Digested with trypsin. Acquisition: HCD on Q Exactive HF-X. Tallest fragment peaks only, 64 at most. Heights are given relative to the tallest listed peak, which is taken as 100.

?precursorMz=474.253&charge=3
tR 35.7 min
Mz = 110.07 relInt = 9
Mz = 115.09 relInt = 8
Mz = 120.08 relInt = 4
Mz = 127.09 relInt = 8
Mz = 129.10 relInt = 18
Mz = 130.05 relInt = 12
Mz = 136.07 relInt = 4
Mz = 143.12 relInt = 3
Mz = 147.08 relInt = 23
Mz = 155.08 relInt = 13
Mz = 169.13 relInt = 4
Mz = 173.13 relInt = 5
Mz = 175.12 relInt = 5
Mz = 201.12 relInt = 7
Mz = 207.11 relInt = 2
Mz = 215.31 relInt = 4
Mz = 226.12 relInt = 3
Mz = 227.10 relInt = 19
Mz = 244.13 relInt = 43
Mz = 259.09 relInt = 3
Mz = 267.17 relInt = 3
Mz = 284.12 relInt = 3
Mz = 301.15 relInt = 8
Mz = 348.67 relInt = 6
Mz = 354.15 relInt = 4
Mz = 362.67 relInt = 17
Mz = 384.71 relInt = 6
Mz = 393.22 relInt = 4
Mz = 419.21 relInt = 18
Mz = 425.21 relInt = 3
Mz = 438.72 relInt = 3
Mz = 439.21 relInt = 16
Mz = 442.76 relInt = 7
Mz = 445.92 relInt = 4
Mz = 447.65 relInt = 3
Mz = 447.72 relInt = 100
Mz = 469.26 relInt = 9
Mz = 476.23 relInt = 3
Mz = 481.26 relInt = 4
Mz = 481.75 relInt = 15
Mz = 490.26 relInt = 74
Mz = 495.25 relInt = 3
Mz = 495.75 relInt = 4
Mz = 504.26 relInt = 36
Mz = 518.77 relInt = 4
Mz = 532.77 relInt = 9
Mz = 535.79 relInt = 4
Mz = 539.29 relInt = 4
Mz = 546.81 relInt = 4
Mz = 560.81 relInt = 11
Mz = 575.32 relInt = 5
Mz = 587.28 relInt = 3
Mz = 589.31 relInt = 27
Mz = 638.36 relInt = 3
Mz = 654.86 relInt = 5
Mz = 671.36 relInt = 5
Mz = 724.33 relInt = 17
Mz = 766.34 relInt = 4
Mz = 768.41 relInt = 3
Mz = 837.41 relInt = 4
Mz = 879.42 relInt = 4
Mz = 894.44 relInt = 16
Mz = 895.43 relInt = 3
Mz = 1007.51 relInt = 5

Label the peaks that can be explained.
y_1+ (147.08), y_2+ (244.13), y_3+ (301.15), b_6+ (724.33), b_6++ (362.67), b_7+ (837.41), b_7++ (419.21), b_8+ (894.44), b_8++ (447.72), b_9+ (1007.51), b_9++ (504.26), b_10++ (560.81), b_11++ (589.31), y_1-NH3+ (130.05), y_2-H2O+ (226.12), y_2-NH3+ (227.10), y_3-NH3+ (284.12), b_6-NH3++ (354.15), b_8-H2O++ (438.72), b_8-NH3++ (439.21), b_9-H2O++ (495.25), b_9-NH3++ (495.75), int. GP-CO (127.09), int. GP (155.08), int. EE (259.09), imm H (110.07)

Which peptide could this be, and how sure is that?
KAEEEHLGILGPQ (99%)

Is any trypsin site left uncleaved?
The count is 1, after K1.

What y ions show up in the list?
y1, y2 and y3.

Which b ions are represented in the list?
b6, b7, b8, b9, b10 and b11.